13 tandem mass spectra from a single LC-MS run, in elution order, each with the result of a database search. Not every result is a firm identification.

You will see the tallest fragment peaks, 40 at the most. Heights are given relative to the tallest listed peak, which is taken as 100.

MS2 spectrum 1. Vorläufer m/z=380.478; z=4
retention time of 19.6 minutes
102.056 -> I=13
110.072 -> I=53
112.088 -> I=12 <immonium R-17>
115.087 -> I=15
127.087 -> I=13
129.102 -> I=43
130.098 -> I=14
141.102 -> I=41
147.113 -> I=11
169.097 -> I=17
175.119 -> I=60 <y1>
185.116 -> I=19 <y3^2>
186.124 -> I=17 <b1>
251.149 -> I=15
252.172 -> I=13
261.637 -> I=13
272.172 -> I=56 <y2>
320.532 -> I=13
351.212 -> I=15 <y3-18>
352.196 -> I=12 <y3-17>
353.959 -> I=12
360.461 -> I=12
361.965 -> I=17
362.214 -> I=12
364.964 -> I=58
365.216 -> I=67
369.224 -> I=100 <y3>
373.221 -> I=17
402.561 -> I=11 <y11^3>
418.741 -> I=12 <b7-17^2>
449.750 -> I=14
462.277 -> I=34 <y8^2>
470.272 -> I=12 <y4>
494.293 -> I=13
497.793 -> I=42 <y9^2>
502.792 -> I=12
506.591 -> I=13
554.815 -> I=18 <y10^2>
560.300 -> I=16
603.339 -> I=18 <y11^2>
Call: [+57.0215]-KKPNATRPVTPPR
Probability correct: 0.50
Not ruled out: K[+57.0215]KPNATRPVTPPR (0.15); KK[+57.0215]PNATRPVTPPR (0.10)
Same sequence; the site is what is uncertain.
Neutral mass: 1517.883 Da

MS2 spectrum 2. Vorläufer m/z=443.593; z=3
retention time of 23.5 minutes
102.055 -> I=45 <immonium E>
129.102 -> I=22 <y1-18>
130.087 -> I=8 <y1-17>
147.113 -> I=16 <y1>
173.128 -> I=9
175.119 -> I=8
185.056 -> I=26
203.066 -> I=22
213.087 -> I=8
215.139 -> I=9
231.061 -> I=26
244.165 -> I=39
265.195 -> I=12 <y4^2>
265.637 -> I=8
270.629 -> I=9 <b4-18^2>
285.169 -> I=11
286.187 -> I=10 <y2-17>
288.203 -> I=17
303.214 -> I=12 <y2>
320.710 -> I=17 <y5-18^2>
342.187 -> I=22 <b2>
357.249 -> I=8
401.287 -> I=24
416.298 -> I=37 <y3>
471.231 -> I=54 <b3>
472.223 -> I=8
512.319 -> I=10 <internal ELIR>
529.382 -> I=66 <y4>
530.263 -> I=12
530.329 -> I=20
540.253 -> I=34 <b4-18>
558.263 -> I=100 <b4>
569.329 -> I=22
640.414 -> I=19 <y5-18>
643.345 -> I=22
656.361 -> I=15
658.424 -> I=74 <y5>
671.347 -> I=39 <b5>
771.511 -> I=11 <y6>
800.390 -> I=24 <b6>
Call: [+57.0215]-RQESLELIRK
Probability correct: 0.70
Not ruled out: nothing close
Neutral mass: 1327.757 Da

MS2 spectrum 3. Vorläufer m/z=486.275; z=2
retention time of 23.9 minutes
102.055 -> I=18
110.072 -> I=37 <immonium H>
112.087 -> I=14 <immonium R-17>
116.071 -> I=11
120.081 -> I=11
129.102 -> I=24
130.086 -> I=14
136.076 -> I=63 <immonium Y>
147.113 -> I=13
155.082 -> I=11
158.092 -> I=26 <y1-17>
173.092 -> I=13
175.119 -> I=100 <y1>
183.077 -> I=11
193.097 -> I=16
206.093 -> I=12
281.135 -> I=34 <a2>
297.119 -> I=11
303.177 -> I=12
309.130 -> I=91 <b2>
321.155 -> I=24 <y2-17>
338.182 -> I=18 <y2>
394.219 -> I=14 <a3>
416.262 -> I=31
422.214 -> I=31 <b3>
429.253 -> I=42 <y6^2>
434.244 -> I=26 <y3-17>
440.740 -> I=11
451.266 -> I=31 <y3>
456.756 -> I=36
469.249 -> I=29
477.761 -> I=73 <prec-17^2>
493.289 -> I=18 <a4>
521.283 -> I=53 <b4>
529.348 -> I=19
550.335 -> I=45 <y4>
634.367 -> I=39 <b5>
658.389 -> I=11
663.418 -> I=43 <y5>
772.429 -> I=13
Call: NH[+57.0215]LVLYR
Probability correct: 0.45
Not ruled out: [+57.0215]-NHLVLYR (0.25)
Same sequence; the site is what is uncertain.
Neutral mass: 970.535 Da

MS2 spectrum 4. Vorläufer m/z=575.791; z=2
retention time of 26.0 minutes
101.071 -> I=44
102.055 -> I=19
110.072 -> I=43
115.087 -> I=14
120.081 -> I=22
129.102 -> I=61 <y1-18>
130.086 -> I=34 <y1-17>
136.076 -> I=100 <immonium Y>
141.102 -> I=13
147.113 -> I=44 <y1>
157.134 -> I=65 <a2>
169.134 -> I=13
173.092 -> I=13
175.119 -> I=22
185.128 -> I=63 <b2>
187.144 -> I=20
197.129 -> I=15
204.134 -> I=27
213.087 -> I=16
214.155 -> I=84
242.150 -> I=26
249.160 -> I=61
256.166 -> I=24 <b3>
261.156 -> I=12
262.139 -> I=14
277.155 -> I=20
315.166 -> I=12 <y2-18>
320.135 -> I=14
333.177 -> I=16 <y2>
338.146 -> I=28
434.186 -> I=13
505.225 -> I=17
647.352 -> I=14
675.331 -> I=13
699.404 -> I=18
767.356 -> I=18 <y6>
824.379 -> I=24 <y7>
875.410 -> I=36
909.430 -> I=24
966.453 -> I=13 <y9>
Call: ALAAGGYDVE[+57.0215]K
Probability correct: 0.75
Not ruled out: nothing close
Neutral mass: 1149.567 Da

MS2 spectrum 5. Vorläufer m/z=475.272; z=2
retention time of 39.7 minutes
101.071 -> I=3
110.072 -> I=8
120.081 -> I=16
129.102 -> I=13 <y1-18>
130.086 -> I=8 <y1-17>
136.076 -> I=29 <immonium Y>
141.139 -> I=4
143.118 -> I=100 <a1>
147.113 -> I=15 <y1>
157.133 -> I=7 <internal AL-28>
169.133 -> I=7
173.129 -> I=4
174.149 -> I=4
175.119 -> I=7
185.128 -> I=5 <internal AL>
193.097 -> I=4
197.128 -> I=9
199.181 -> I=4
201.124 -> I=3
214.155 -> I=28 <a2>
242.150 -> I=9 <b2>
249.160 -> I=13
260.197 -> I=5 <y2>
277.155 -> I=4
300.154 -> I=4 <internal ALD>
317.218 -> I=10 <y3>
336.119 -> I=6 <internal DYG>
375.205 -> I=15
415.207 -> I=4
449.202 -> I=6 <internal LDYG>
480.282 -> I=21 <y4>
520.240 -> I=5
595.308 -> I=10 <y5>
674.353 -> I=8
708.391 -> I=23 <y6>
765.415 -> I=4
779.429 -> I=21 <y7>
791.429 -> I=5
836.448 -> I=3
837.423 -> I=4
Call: [+57.0215]-LALDYGIK
Probability correct: 0.35
Not ruled out: [+57.0215]-LAIDYGIK (0.35)
Mass alone cannot separate the I and L versions.
Neutral mass: 948.529 Da

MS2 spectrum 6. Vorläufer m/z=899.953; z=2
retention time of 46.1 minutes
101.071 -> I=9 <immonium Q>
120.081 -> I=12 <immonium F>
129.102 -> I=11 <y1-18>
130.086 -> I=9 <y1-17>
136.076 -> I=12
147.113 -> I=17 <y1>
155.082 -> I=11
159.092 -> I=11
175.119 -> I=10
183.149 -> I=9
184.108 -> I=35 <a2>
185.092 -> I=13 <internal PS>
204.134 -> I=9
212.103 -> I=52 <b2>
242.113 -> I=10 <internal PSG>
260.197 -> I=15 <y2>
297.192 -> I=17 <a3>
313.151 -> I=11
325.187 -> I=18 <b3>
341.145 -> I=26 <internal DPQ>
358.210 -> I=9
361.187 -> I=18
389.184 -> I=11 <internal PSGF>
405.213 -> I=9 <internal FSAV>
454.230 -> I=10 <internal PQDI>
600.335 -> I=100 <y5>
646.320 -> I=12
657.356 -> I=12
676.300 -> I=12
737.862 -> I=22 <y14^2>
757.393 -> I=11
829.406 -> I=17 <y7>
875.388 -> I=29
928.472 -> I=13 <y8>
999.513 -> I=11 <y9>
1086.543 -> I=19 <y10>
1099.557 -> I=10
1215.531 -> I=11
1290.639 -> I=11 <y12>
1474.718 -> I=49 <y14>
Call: [+57.0215]-GPLPSGFSAVNDPQDIK
Probability correct: 0.70
Not ruled out: nothing close
Neutral mass: 1797.891 Da

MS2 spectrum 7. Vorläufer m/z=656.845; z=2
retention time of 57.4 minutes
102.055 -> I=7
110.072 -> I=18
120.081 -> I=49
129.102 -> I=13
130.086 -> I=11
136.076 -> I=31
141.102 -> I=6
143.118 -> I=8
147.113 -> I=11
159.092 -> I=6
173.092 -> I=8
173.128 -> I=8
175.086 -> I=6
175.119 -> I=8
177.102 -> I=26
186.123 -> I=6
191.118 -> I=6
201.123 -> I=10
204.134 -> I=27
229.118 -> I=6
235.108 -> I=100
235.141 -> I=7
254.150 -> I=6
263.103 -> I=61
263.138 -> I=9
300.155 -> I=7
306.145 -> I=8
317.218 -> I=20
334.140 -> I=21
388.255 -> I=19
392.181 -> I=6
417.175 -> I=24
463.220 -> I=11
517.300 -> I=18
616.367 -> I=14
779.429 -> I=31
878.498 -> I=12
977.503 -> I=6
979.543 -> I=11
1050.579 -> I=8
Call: none found
Neutral mass: 1311.675 Da

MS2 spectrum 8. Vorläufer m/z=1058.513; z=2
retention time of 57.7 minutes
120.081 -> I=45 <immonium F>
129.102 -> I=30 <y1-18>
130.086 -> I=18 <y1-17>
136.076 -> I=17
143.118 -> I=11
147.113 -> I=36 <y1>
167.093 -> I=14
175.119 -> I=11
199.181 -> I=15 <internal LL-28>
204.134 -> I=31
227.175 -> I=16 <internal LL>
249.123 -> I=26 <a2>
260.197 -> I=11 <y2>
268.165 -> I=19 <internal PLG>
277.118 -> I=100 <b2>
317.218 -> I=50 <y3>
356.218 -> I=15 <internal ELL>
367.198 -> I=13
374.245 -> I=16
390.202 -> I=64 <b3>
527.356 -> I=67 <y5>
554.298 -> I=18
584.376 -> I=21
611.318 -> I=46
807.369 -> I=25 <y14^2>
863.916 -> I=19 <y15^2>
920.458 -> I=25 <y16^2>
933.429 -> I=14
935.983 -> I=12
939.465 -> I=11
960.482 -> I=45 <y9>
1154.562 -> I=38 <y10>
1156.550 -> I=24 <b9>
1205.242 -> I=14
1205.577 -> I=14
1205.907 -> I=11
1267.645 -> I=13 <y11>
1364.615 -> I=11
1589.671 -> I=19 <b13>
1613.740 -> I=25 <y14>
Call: FELLGC[+57.0215]ELH[+57.0215]GC[+57.0215]SEPLGLK
Probability correct: 0.75
Not ruled out: nothing close
Neutral mass: 2115.011 Da

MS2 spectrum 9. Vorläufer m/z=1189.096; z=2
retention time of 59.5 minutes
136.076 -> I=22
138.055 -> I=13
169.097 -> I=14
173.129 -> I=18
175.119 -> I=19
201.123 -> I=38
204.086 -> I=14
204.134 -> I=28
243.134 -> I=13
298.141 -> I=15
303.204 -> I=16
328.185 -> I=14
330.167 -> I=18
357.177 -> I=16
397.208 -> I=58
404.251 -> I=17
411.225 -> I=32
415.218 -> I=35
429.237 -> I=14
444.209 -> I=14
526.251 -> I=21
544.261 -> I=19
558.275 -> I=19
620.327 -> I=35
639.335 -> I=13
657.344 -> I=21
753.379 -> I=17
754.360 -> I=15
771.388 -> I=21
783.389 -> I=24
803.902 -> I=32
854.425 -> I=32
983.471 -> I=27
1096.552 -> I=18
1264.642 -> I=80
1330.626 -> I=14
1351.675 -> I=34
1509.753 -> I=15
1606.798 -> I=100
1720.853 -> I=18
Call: no reliable match
Neutral mass: 2376.177 Da

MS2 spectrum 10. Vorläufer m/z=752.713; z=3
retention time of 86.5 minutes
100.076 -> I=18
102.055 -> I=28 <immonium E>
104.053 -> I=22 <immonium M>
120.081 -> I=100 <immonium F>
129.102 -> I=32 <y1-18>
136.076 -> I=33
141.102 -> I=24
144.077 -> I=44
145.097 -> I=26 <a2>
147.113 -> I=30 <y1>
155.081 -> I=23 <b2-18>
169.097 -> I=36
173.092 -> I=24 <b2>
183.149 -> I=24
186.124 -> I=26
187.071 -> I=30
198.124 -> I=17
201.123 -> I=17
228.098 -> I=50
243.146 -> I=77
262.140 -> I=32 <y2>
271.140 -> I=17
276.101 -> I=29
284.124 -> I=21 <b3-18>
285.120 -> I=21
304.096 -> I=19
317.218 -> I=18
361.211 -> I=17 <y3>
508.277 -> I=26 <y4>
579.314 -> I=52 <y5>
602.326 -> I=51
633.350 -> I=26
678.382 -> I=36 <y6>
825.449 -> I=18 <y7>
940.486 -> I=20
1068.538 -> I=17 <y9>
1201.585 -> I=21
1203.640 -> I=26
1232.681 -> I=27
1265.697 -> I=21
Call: ATEEQLK[+57.0215]TVMENFVAFVDK
Probability correct: 0.15
Not ruled out: ATEEQLKTVM[+57.0215]ENFVAFVDK (0.10); ATEE[+57.0215]QLKTVMENFVAFVDK (0.10)
Same sequence; the site is what is uncertain.
Neutral mass: 2255.117 Da

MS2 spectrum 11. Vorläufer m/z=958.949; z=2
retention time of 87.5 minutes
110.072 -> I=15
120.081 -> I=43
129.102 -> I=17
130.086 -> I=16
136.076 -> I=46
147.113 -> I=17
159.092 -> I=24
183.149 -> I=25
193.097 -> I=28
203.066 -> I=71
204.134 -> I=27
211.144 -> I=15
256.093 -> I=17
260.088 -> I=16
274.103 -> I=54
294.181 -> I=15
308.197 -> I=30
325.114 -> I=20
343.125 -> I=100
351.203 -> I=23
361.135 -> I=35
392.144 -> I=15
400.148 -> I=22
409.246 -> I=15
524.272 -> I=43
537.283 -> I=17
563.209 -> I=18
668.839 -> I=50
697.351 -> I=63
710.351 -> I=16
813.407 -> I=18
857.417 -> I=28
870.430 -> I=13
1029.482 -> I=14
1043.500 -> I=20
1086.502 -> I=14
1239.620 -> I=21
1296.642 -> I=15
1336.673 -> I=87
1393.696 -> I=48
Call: unknown
Neutral mass: 1915.883 Da

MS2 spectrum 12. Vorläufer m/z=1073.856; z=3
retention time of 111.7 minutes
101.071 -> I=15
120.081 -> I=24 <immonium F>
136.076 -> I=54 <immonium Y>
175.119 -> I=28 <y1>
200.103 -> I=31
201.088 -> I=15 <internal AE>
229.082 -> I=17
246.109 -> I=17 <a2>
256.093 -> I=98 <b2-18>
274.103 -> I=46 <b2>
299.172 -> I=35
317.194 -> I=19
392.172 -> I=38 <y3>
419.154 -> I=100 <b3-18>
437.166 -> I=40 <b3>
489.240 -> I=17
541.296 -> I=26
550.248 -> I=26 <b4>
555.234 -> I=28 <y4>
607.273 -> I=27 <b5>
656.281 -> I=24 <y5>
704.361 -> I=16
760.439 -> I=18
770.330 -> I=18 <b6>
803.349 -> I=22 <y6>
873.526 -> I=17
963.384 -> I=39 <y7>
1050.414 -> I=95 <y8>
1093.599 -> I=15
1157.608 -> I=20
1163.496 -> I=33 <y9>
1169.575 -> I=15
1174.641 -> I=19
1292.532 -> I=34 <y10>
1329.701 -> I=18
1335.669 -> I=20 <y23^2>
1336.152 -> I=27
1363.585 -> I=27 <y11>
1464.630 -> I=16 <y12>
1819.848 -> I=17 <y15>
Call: [+57.0215]-DTYIGYLPLAHVLELTAEISC[+57.0215]FTYGC[+57.0215]R
Probability correct: 0.75
Not ruled out: nothing close
Neutral mass: 3218.546 Da

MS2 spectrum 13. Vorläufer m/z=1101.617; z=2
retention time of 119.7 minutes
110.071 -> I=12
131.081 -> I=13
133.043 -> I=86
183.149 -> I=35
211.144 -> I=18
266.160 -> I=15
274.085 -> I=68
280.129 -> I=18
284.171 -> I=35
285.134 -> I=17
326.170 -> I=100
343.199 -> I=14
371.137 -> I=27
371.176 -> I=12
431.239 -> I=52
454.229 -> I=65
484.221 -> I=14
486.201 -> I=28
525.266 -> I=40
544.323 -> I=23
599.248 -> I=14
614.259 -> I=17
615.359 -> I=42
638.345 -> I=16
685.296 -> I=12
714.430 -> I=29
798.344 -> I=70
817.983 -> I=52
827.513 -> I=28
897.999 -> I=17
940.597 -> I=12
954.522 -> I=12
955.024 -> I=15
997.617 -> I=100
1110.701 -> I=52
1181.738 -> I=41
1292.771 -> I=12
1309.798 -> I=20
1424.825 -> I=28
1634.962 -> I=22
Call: unidentified
Neutral mass: 2201.219 Da

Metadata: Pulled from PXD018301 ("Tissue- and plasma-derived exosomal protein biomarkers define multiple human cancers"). The study covers Homo sapiens and Mus musculus. The study profiles the proteome of exosomes and exomeres from cancer cell lines, tissue explants, plasma and other bodily fluids to find pan-exosome markers and cancer-specific exosomal protein biomarkers. Exosomes from conditioned media were isolated by sequential centrifugation and 100,000 xg ultracentrifugation; proteins were reduced, alkylated, and digested with LysC/trypsin, desalted on C18, and analysed by nano-LC-MS/MS on Q Exactive instruments. Recorded for this sample: strain: 4T1 (breast cancer cell line); material: exosomes from cell culture supernatant; extract: sequential ultracentrifugation, tryptic digest. Proteolysis was carried out with trypsin. Fragmentation was carried out by HCD.